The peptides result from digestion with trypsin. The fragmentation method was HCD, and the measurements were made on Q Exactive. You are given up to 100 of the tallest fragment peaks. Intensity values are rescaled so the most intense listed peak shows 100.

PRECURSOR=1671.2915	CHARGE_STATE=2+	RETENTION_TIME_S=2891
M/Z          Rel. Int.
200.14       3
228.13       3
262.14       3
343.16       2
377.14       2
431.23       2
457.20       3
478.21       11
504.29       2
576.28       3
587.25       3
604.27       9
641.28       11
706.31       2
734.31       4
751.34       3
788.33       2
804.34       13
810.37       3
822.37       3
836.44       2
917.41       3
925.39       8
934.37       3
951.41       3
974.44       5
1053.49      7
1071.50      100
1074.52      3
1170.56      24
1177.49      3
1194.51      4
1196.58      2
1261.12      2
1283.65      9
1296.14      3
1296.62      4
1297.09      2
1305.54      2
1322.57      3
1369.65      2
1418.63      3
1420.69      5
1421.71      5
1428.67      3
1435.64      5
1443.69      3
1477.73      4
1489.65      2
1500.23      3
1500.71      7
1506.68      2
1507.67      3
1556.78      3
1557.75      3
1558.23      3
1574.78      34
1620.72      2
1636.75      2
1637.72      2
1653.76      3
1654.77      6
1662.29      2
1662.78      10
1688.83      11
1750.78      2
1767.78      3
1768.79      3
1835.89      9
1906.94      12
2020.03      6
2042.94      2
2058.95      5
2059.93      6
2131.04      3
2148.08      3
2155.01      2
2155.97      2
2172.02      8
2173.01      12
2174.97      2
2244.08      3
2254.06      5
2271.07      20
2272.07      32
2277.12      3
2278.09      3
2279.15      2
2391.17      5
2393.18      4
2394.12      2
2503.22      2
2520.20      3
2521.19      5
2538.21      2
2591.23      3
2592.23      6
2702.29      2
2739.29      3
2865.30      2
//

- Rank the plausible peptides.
  NIDNFFAENEQLAFNPGHIVPGLYYSEDK
Probability: 99%
Not ruled out: n/a

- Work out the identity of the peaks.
  200.14 is a(2) | 228.13 is b(2) | 262.14 is y(2) | 343.16 is b(3) | 377.14 is internal DNF | 431.23 is internal PGLY | 457.20 is b(4) | 478.21 is y(4) | 504.29 is internal PGHIV | 576.28 is a(5) | 587.25 is b(5)-NH3 | 604.27 is b(5) | 641.28 is y(5) | 734.31 is b(6)-NH3 | 751.34 is b(6) | 804.34 is y(6) | 822.37 is b(7) | 951.41 is b(8) | 974.44 is y(8) | 1053.49 is y(9)-H2O | 1071.50 is y(9) | 1170.56 is y(10) | 1177.49 is b(10)-NH3 | 1194.51 is b(10) | 1261.12 is b(23)-NH3 2+ | 1283.65 is y(11) | 1296.14 is y(23) 2+ | 1305.54 is b(11)-NH3 | 1322.57 is b(11) | 1369.65 is y(24) 2+ | 1418.63 is b(12)-NH3 | 1420.69 is y(12) | 1435.64 is b(12) | 1477.73 is y(13) | 1489.65 is b(13)-NH3 | 1500.23 is y(26) 2+ | 1506.68 is b(13) | 1507.67 is b(13) isotope | 1556.78 is y(14)-H2O | 1574.78 is y(14) | 1636.75 is b(14)-NH3 | 1653.76 is b(14) | 1654.77 is b(14) isotope | 1662.29 is precursor-H2O 2+ | 1662.78 is precursor-NH3 2+ | 1688.83 is y(15) | 1750.78 is b(15)-NH3 | 1767.78 is b(15) | 1768.79 is b(15) isotope | 1835.89 is y(16) | 1906.94 is y(17) | 2020.03 is y(18) | 2058.95 is b(18) | 2131.04 is y(19)-NH3 | 2148.08 is y(19) | 2155.01 is b(19)-NH3 | 2172.02 is b(19) | 2173.01 is b(19) isotope | 2254.06 is b(20)-NH3 | 2271.07 is b(20) | 2272.07 is b(20) isotope | 2277.12 is y(20) | 2391.17 is y(21) | 2520.20 is y(22) | 2521.19 is b(23)-NH3 | 2538.21 is b(23) | 2591.23 is y(23) | 2592.23 is y(23) isotope